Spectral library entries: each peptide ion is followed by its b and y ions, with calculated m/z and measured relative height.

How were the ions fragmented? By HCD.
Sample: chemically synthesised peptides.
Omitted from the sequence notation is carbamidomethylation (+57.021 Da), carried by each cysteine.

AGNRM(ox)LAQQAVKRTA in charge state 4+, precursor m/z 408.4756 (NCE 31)
520.619 (100) "y14+++"
645.404 (51) "y6+"
574.367 (50) "y5+"
475.299 (43) "y4+"
773.463 (36) "y7+"
486.783 (34) "y9++"
387.235 (31) "y7++"
501.612 (21) "y13+++"
451.264 (20) "y8++"
659.329 (20) "b6+"
347.204 (18) "y3+"
129.066 (17) "b2+"
901.521 (11) "y8+"
399.210 (10) "b4+"
287.687 (8) "y5++"
330.168 (8) "b6++"
543.325 (7) "y10++"
546.245 (7) "b5+"
730.366 (7) "b7+"
463.598 (6) "y12+++"
323.206 (5) "y6++"
429.716 (5) "b8++"
243.109 (4) "b3+"
365.687 (3) "b7++"

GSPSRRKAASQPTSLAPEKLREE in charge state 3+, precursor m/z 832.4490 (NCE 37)
900.479 (100) "y7+"
1369.732 (42) "y12+"
971.516 (39) "y8+"
798.434 (33) "b16++"
1171.632 (33) "y10+"
674.383 (24) "y5+"
911.482 (24) "b18++"
499.778 (21) "b10++"
1084.600 (18) "y9+"
1272.679 (18) "y11+"
450.743 (15) "y7++"
546.288 (15) "y4+"
563.807 (15) "b11++"
803.426 (15) "y6+"
975.529 (15) "b19++"
685.370 (12) "y12++"
706.374 (12) "b14++"
762.916 (12) "b15++"
433.204 (9) "y3+"
145.061 (6) "b2+"
148.060 (6) "y1+"
277.103 (6) "y2+"
385.225 (6) "b7++"
456.262 (6) "b9++"
486.261 (6) "y8++"
998.549 (6) "b10+"

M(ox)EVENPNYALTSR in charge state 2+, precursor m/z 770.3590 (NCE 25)
921.479 (100) "y8+"
1164.564 (58) "y10+"
376.154 (51) "b3+"
1035.522 (48) "y9+"
277.085 (39) "b2+"
1263.633 (26) "y11+"
619.239 (20) "b5+"
505.196 (19) "b4+"
363.199 (17) "y3+"
547.320 (16) "y5+"
476.283 (12) "y4+"
710.383 (6) "y6+"
262.151 (5) "y2+"
824.426 (5) "y7+"
993.398 (5) "b8+"
461.243 (3) "y8++"
518.265 (3) "y9++"
1064.435 (3) "b9+"
1177.519 (3) "b10+"
1392.675 (3) "y12+"
175.119 (2) "y1+"
632.320 (2) "y11++"
830.335 (2) "b7+"
1278.567 (1) "b11+"